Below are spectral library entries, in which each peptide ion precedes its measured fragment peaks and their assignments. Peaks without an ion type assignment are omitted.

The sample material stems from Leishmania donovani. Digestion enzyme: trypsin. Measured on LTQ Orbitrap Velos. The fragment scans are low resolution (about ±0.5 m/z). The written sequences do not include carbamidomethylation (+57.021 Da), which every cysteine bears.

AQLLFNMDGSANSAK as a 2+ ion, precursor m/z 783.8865
pico 305.1 intens. 4 = y3
pico 313.2 intens. 24 = b3
pico 398.3 intens. 9 = a4
pico 409.3 intens. 4 = b4-NH3
pico 419.3 intens. 4 = y4
pico 426.1 intens. 21 = b4
pico 490.2 intens. 7 = y5
pico 556.4 intens. 5 = b5-NH3
pico 573.4 intens. 12 = b5
pico 577.4 intens. 3 = y6
pico 634.3 intens. 23 = y7
pico 670.3 intens. 12 = b6-NH3
pico 687.4 intens. 4 = b6
pico 731.4 intens. 3 = y8-H2O
pico 732.3 intens. 5 = y8-NH3
pico 749.3 intens. 42 = y8
pico 801.4 intens. 3 = b7-NH3
pico 818.4 intens. 7 = b7
pico 880.3 intens. 25 = y9
pico 933.5 intens. 12 = b8
pico 934.5 intens. 3 = b8 13C
pico 977.4 intens. 6 = y10-NH3
pico 994.4 intens. 87 = y10
pico 1124.5 intens. 12 = y11-NH3
pico 1130.5 intens. 4 = b11-H2O
pico 1141.4 intens. 100 = y11
pico 1236.5 intens. 4 = y12-H2O
pico 1254.6 intens. 30 = y12
pico 1255.6 intens. 7 = y12 13C
pico 1367.7 intens. 8 = y13
pico 1420.7 intens. 3 = b14
Confidence: 99%

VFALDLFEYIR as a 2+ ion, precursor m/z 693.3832
pico 247.3 intens. 36 = b2
pico 288.2 intens. 19 = y2
pico 318.1 intens. 16 = b3
pico 451.2 intens. 62 = y3
pico 546.2 intens. 17 = b5
pico 580.3 intens. 37 = y4
pico 631.4 intens. 22 = a6
pico 727.4 intens. 64 = y5
pico 955.5 intens. 100 = y7
pico 1068.6 intens. 48 = y8
pico 1139.7 intens. 40 = y9
pico 1140.5 intens. 24 = y9 13C
Confidence: 99%

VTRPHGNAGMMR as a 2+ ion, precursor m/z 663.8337
pico 201.1 intens. 16 = b2
pico 339.1 intens. 11 = b3-H2O
pico 357.3 intens. 23 = b3
pico 547.3 intens. 10 = y5-H2O
pico 563.3 intens. 11 = a5
pico 565.3 intens. 9 = y5
pico 573.3 intens. 12 = b5-H2O
pico 630.3 intens. 19 = b6-H2O
pico 736.3 intens. 13 = y7
pico 816.4 intens. 17 = b8-NH3
pico 970.5 intens. 100 = y9
pico 1021.5 intens. 18 = b10
pico 1152.4 intens. 35 = b11
Confidence: 99%